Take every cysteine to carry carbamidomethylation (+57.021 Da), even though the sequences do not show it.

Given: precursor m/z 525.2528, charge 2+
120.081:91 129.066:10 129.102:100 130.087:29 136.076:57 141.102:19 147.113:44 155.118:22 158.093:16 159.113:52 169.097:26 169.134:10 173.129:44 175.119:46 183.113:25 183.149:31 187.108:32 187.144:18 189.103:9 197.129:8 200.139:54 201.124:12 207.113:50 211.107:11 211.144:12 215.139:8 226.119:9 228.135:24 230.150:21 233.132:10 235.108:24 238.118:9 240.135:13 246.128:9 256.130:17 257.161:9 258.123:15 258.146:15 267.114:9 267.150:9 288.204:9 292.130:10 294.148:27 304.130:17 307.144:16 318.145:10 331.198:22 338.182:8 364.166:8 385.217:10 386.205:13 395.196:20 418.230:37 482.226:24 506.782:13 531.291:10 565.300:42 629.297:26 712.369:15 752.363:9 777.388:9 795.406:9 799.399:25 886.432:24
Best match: VSSFFSTM[Oxidation]K, very high, 99%
Modified residues: oxidation on M8; Monoisotopic mass: 1048.4899 Da; Mass error: +1.1 ppm; Bond coverage: 6 of 8; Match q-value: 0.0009; Residues whose order the peaks leave open: V1-S2, S3-F4
Fragment ions:
  120.081 imm. F
  129.102 y1-H2O
  130.087 y1-NH3
  147.113 y1
  159.113 a2
  169.097 b2-H2O
  187.108 b2
  230.150 y2-CH4SO
  256.130 b3-H2O
  294.148 y2
  331.198 y3-CH4SO
  395.196 y3
  418.230 y4-CH4SO
  482.226 y4
  565.300 y5-CH4SO
  629.297 y5
  712.369 y6-CH4SO
  799.399 y7-CH4SO
  886.432 y8-CH4SO

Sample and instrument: The peptides come from proteins digested with trypsin. The mass spectrometer used was Q Exactive, with HCD as the fragmentation method.